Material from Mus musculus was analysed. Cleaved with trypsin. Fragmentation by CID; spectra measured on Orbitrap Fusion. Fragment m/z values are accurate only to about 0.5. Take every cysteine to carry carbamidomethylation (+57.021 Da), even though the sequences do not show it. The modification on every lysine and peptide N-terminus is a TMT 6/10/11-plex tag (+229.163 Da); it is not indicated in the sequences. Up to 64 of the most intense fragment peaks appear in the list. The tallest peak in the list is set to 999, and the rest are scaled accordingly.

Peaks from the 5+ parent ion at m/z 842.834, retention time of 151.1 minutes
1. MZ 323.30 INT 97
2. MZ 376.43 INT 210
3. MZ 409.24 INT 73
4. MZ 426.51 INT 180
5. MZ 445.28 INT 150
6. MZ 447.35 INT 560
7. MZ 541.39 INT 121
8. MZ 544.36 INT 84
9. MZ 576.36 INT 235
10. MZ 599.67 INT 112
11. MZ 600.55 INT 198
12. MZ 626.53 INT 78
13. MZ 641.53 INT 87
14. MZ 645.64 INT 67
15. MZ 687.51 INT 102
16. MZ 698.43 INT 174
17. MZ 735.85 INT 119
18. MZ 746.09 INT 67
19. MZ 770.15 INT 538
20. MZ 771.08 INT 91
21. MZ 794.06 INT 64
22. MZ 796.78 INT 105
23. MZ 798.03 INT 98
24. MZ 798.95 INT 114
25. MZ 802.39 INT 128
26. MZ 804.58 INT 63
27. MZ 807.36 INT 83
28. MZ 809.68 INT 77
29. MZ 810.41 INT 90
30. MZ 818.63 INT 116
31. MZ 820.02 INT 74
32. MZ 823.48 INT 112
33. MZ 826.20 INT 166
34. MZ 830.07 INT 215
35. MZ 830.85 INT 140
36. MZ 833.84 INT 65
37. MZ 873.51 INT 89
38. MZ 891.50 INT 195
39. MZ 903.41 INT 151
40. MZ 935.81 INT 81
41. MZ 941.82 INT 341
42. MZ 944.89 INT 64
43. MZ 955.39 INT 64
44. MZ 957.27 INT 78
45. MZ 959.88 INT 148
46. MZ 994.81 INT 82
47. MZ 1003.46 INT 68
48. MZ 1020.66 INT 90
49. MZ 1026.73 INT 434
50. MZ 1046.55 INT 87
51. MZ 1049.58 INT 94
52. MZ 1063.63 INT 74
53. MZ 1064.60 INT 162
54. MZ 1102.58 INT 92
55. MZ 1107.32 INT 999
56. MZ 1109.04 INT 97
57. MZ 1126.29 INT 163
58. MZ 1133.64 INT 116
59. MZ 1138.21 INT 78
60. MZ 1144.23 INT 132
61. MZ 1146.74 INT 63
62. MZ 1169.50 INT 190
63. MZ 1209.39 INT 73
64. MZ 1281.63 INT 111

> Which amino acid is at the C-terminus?
Lysine (K)

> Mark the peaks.
y1 376.43, y2 447.35, y3 576.36, y9++ 746.09, precursor-H3PO4^5 823.48, y6-H2O 873.51, y6 891.50, y19+++ 944.89, b7 955.39, b22+++ 1026.73, b15++ 1046.55, b23+++ 1064.60, b24+++ 1107.32, y8 1133.64, b17++ 1146.74, b11-H3PO4 1281.63

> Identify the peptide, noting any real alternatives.
EAAVPEEEGGT(ph)PEKEISIEDAKLEGEEEAK [0.85]; EAAVPEEEGGTPEKEIS(ph)IEDAKLEGEEEAK [0.10]
Localization is not certain.

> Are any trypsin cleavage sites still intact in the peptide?
2 in total, after K14 and K22.

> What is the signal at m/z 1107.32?
The m/z 1107.32 peak is b24+++, meaning the first 24 residues (EAAVPEEEGGTPEKEISIEDAKLE), charge 3+.